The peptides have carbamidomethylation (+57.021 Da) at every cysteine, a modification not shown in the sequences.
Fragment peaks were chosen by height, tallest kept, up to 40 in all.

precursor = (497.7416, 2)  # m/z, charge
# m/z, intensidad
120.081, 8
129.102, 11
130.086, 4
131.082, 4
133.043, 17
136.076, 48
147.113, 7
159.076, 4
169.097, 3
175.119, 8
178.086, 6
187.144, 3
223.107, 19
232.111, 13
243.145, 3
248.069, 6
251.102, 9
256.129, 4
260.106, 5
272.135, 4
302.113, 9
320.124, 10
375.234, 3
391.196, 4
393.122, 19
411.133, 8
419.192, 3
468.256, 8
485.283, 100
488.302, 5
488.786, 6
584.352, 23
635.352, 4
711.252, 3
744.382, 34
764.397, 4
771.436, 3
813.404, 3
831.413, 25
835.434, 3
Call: YSCVPVNR, probability 99%
Modified residues: only the fixed ones
Mass error: -1.6 ppm
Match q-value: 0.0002
Residues whose order the peaks leave open: P5-N7
Identified fragments: 175.119 y1; 485.283 y4; 243.145 y4²⁺; 584.352 y5; 744.382 y6; 831.413 y7; 251.102 b2; 411.133 b3; 272.135 y2-NH3; 468.256 y4-NH3; 813.404 y7-H2O; 393.122 b3-H2O; 223.107 a2; 232.111 internal CV-CO; 248.069 internal SC; 260.106 internal CV; 133.043 imm. C(cam); 136.076 imm. Y

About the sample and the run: Digestion protease: trypsin. Fragmentation was carried out by HCD.